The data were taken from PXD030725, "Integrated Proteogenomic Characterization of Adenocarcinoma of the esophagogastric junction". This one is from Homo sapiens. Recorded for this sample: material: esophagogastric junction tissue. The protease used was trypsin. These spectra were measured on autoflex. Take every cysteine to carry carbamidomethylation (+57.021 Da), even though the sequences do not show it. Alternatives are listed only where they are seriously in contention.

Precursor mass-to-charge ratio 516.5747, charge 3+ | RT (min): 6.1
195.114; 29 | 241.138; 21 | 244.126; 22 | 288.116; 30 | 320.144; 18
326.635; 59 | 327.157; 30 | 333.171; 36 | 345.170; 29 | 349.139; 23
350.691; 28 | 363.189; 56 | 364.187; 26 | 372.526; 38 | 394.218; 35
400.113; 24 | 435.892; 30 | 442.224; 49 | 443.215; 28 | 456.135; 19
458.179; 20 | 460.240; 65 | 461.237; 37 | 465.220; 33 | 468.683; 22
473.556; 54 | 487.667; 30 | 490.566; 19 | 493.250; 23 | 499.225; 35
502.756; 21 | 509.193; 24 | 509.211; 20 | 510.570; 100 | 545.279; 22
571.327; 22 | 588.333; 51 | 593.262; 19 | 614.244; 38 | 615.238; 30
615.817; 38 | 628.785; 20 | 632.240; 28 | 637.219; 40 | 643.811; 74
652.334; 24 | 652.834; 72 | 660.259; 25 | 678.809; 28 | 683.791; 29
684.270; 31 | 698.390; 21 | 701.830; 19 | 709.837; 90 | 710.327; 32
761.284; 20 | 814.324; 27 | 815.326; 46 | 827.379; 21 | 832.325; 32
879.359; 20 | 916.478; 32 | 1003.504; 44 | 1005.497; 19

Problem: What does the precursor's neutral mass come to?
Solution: Result 1546.702 Da; calc: (m/z − 1.00728) × 3.

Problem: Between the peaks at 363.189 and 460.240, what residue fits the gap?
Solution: Here the gap is 97.051, a match for proline (P) with its residue mass of 97.053.

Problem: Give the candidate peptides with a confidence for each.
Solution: EN(deam)GDKSEAQKPSEK (98%)

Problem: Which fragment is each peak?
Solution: 363.189 [y3]; 460.240 [y4]; 588.333 [y5]; 394.218 [y7++]; 916.478 [y8]; 1003.504 [y9]; 652.334 [y12++]; 709.837 [y13++]; 632.240 [b6]; 761.284 [b7]; 832.325 [b8]; 593.262 [b11++]; 345.170 [y3-H2O]; 442.224 [y4-H2O]; 443.215 [y4-NH3]; 698.390 [y6-H2O]; 493.250 [y9-H2O++]; 643.811 [y12-NH3++]; 614.244 [b6-H2O]; 615.238 [b6-NH3]; 814.324 [b8-H2O]; 510.570 [parent-H2O+++]; 244.126 [int DK]; 288.116 [int SEA]

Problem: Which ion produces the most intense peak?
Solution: The ion parent-H2O+++ gives the peak at m/z 510.570; it corresponds to the whole peptide after loss of water.